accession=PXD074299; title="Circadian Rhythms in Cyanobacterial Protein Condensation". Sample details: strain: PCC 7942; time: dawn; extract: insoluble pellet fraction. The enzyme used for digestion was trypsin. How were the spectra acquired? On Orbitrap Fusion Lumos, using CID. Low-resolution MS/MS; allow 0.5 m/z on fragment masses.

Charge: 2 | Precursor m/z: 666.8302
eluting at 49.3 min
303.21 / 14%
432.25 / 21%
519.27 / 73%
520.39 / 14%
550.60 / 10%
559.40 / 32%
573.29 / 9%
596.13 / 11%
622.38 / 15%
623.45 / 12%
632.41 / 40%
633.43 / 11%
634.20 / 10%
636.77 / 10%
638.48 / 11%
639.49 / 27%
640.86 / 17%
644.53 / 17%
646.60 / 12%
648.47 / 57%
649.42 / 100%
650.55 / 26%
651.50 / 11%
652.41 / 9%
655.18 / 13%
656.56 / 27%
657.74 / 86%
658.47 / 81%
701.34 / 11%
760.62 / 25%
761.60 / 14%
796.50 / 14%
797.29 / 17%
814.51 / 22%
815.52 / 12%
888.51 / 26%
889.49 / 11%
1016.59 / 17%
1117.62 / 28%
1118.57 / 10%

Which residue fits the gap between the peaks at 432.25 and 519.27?
For a gap of 87.02, the match is serine (S), with residue mass 87.03.

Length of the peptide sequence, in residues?
Residue count: 11.

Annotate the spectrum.
m/z 303.21: y_2 +QR
m/z 432.25: y_3 +E
m/z 519.27: y_4 +S
m/z 632.41: y_5 +L
m/z 888.51: y_7 +QQ
m/z 1016.59: y_8 +Q
m/z 1117.62: y_9 +T
m/z 559.40: y_9++
m/z 573.29: b_5
m/z 701.34: b_6 +Q
m/z 814.51: b_7 +L
m/z 796.50: b_7-H2O
m/z 657.74: precursor-H2O++
m/z 520.39: y_4 isotope
m/z 633.43: y_5 isotope
m/z 815.52: b_7 isotope
m/z 889.49: y_7 isotope
m/z 1118.57: y_9 isotope

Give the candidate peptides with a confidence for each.
SQTQQQLSEQR
Confidence: 99%

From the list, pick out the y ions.
y2, y3, y4, y5, y7, y8 and y9.

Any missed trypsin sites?
No missed sites.

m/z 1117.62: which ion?
The peak at m/z 1117.62 is assigned to y_9, which represents the last 9 residues (TQQQLSEQR), charge 1+.